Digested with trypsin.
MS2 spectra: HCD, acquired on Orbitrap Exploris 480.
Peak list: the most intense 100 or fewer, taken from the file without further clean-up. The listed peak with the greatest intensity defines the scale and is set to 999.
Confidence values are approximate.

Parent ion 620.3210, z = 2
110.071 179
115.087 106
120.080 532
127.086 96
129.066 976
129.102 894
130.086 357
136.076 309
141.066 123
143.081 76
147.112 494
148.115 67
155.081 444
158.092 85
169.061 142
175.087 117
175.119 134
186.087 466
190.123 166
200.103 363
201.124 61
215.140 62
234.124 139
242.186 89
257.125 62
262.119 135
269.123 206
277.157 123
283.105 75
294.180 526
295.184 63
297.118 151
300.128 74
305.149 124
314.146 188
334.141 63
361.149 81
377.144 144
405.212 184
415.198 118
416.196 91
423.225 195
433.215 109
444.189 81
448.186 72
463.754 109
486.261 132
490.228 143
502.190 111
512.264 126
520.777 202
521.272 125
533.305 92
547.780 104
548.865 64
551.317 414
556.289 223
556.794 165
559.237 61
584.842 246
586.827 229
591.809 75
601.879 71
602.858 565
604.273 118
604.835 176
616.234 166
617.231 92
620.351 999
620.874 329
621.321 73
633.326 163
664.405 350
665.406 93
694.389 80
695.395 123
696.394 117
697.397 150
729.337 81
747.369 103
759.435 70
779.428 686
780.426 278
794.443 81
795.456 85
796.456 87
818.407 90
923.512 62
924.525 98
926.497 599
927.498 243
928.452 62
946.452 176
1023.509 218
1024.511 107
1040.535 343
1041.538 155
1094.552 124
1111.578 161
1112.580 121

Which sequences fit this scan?
1. GAANFDIKEFK, probability 0.99

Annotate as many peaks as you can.
147.112,y1
294.180,y2
423.225,y3
551.317,y4
664.405,y5
779.428,y6
926.497,y7
463.754,y7++
1040.535,y8
520.777,y8++
1111.578,y9
556.289,y9++
591.809,y10++
129.066,b2
200.103,b3
314.146,b4
946.452,b9
129.102,y1-H2O
130.086,y1-NH3
277.157,y2-NH3
405.212,y3-H2O
533.305,y4-H2O
1023.509,y8-NH3
512.264,y8-NH3++
1094.552,y9-NH3
547.780,y9-NH3++
297.118,b4-NH3
444.189,b5-NH3
928.452,b9-H2O
115.087,internal AA-CO
143.081,internal AA
158.092,internal AN-CO
186.087,internal AN
234.124,internal NF-CO
242.186,internal IK
257.125,internal AAN
262.119,internal NF
377.144,internal NFD
490.228,internal NFDI
120.080,F immonium
148.115,y1 isotope
295.184,y2 isotope
556.794,y9++ isotope
665.406,y5 isotope
780.426,y6 isotope
927.498,y7 isotope
1024.511,y8-NH3 isotope
1041.538,y8 isotope
1112.580,y9 isotope

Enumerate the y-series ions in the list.
y1, y2, y3, y4, y5, y6, y7, y8, y9 and y10.